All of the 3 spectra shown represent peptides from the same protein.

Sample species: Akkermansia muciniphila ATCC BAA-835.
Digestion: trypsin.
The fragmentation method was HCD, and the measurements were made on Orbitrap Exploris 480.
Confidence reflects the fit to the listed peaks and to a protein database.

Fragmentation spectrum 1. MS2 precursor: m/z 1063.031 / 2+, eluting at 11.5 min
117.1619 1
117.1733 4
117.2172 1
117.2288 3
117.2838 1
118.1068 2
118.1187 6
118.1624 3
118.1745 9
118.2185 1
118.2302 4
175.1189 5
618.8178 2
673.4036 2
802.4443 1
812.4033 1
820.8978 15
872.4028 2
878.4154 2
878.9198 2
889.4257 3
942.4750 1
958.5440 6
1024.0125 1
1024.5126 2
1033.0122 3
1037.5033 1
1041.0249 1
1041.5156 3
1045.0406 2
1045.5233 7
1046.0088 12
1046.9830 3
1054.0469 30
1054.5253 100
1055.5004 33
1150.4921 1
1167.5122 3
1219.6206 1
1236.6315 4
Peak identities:
y1 175.1189
y9(2+) 618.8178
y5 673.4036
y6 802.4443
y13(2+) 820.8978
b8-17 872.4028
y14(2+) 878.4154
y14(2+)+i 878.9198
b8 889.4257
y15(2+) 942.4750
y7 958.5440
precursor-17(2+) 1054.5253
b10-17 1150.4921
b10 1167.5122
y9-17 1219.6206
y9 1236.6315
Ranked matches: {"QIKDTTSDYDREKLQER": "99%"}

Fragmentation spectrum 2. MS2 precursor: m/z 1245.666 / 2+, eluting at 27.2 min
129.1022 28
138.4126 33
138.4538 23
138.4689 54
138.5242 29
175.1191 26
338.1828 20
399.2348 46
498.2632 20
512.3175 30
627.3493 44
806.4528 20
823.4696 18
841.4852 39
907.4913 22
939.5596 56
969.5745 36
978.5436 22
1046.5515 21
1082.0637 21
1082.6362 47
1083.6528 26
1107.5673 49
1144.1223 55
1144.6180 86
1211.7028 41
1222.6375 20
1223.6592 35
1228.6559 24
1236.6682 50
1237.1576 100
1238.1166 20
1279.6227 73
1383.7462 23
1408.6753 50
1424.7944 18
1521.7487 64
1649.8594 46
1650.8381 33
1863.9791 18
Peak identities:
y1 175.1191
y2 338.1828
b4 399.2348
b5 512.3175
b6 627.3493
y7 806.4528
b8-18 823.4696
b8 841.4852
y8 907.4913
b9 969.5745
y9 978.5436
y19(2+) 1046.5515
y20(2+) 1082.0637
b10 1082.6362
y10 1107.5673
b11 1211.7028
precursor-18(2+) 1236.6682
precursor-17(2+) 1237.1576
y12 1279.6227
b13 1383.7462
y13 1408.6753
y14 1521.7487
y15 1649.8594
y17 1863.9791
Ranked matches: {"AQKAIDTLKLEGDEATGAQIVYR": "99%"}

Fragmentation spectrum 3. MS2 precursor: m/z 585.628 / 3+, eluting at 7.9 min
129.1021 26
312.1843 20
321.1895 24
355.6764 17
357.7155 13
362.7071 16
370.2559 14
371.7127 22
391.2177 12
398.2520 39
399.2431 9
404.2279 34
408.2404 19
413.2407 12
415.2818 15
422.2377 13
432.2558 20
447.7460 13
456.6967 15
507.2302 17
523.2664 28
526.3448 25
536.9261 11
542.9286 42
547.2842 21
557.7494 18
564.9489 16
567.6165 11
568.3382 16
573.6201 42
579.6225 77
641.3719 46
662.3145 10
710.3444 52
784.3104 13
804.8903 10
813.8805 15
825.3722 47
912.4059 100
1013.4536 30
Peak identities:
y1-18 129.1021
b5-18(2+) 312.1843
b5(2+) 321.1895
y5(2+) 355.6764
b6-18(2+) 362.7071
a3 370.2559
b6(2+) 371.7127
b3 398.2520
b7(2+) 422.2377
y3 432.2558
y8(2+) 507.2302
b9(2+) 523.2664
b4 526.3448
y4 547.2842
y9(2+) 557.7494
precursor-18(3+) 579.6225
b5 641.3719
b11(2+) 662.3145
y5 710.3444
b13(2+) 804.8903
y6 825.3722
y7 912.4059
y8 1013.4536
Ranked matches: {"RQIKDTTSDYDREK": "99%"}

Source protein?
Chaperonin GroEL (groEL, B2UKV8).

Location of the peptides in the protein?
RQIKDTTSDYDREK (350-363), QIKDTTSDYDREKLQER (351-367), AQKAIDTLKLEGDEATGAQIVYR (421-443).

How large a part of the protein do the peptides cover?
Coverage 7% (41/550 residues).